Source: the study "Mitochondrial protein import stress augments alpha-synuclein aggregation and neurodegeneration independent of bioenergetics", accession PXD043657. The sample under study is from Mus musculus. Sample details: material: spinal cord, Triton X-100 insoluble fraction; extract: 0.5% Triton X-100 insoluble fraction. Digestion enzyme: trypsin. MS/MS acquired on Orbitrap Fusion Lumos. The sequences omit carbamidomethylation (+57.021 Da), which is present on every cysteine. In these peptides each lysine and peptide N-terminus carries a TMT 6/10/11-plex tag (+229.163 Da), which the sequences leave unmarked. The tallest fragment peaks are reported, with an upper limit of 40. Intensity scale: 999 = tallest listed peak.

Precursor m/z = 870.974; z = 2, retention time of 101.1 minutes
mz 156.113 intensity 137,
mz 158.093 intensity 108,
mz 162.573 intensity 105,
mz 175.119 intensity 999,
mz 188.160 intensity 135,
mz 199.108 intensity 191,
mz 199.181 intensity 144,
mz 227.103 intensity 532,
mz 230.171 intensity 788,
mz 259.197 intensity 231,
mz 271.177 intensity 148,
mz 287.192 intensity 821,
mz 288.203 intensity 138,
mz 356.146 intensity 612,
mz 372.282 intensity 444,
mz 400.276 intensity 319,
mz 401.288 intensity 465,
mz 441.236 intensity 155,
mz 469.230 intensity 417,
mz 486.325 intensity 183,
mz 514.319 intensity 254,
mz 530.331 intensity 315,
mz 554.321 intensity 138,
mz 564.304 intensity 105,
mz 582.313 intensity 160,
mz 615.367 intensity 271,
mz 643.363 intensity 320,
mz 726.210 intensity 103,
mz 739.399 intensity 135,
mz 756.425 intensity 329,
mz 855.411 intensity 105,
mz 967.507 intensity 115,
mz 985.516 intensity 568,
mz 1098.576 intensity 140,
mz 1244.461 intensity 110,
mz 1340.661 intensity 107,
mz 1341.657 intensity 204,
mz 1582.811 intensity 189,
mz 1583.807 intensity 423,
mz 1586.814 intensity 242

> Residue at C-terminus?
Arginine, written R.

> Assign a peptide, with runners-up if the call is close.
1. GINEGGDLPEELLR [99%]

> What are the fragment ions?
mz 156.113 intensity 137 unassigned,
mz 158.093 intensity 108 y1-NH3,
mz 162.573 intensity 105 unassigned,
mz 175.119 intensity 999 y1,
mz 188.160 intensity 135 unassigned,
mz 199.108 intensity 191 PE-CO internal,
mz 199.181 intensity 144 unassigned,
mz 227.103 intensity 532 PE internal,
mz 230.171 intensity 788 tag ion,
mz 259.197 intensity 231 a1,
mz 271.177 intensity 148 y2-NH3,
mz 287.192 intensity 821 b1,
mz 288.203 intensity 138 y2,
mz 356.146 intensity 612 PEE internal,
mz 372.282 intensity 444 a2,
mz 400.276 intensity 319 b2,
mz 401.288 intensity 465 y3,
mz 441.236 intensity 155 unassigned,
mz 469.230 intensity 417 LPEE internal,
mz 486.325 intensity 183 a3,
mz 514.319 intensity 254 b3,
mz 530.331 intensity 315 y4,
mz 554.321 intensity 138 unassigned,
mz 564.304 intensity 105 unassigned,
mz 582.313 intensity 160 PEELL internal,
mz 615.367 intensity 271 a4,
mz 643.363 intensity 320 b4,
mz 726.210 intensity 103 unassigned,
mz 739.399 intensity 135 b6-H2O,
mz 756.425 intensity 329 y6,
mz 855.411 intensity 105 b7-NH3,
mz 967.507 intensity 115 b8-H2O,
mz 985.516 intensity 568 b8,
mz 1098.576 intensity 140 y10,
mz 1244.461 intensity 110 unassigned,
mz 1340.661 intensity 107 b11,
mz 1341.657 intensity 204 y12,
mz 1582.811 intensity 189 unassigned,
mz 1583.807 intensity 423 unassigned,
mz 1586.814 intensity 242 unassigned

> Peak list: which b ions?
b1, b2, b3, b4, b8 and b11.

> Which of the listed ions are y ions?
y1, y2, y3, y4, y6, y10 and y12.